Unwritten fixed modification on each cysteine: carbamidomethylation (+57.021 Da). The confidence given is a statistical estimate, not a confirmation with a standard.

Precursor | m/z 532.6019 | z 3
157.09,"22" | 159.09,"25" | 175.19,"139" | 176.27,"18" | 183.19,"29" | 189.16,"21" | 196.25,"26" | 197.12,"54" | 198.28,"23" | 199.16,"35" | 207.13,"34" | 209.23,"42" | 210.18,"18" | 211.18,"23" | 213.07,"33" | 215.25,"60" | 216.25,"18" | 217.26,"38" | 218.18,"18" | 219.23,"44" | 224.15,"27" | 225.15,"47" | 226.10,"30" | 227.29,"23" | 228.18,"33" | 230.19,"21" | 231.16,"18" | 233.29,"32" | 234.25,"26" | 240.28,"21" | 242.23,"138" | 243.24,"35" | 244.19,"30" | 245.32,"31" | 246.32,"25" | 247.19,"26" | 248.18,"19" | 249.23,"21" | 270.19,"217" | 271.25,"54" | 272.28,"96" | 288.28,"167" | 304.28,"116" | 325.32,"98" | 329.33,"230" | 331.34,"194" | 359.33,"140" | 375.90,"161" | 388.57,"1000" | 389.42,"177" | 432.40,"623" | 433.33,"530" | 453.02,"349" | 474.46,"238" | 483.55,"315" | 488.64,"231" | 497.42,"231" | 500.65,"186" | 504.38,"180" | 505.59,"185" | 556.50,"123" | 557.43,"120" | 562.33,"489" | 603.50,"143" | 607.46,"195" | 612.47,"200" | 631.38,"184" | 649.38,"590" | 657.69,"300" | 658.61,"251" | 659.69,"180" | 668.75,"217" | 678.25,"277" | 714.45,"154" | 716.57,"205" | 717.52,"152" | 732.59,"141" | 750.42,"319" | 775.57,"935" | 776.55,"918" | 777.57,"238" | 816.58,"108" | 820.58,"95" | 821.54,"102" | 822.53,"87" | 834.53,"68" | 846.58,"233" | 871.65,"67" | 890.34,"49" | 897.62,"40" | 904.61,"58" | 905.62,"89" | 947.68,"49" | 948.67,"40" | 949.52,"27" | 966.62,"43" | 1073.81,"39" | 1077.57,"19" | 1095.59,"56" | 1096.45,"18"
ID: IKIQESFTSEEER
Confidence in the match: almost certain, 99%
Modified residues: none
Elemental formula: C68H110N18O26
Monoisotopic mass: 1594.7839 Da
Precursor mass error: +0.0 ppm
Bond coverage: 10 of 12
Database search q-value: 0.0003
Protein's organism: Homo sapiens
Precursor neutral mass: 1594.784 Da
Order taken from the database: I1-K2, I3-Q4
Annotation: 175.19 = y_1; 217.26 = y_3^2; 242.23 = b_2; 304.28 = y_2; 325.32 = y_5^2; 375.90 = y_6^2; 433.33 = y_3; 474.46 = b_8^2; 483.55 = b_4; 562.33 = y_4; 612.47 = b_5; 631.38 = y_5-18; 649.38 = y_5; 678.25 = y_11^2; 750.42 = y_6; 846.58 = b_7; 897.62 = y_7; 947.68 = b_8; 1095.59 = y_9-18; 1096.45 = y_9-18 isotope

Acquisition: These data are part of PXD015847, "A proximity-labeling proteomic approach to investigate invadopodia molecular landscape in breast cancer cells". The biological material was derived from Homo sapiens. Sample conditions: strain: MDA-MB-231; material: cells; extract: avidin pulldown of biotinylated proteins. Cleaved with trypsin. Spectrometer: LTQ Orbitrap Velos. Low-resolution MS/MS; allow 0.5 m/z on fragment masses.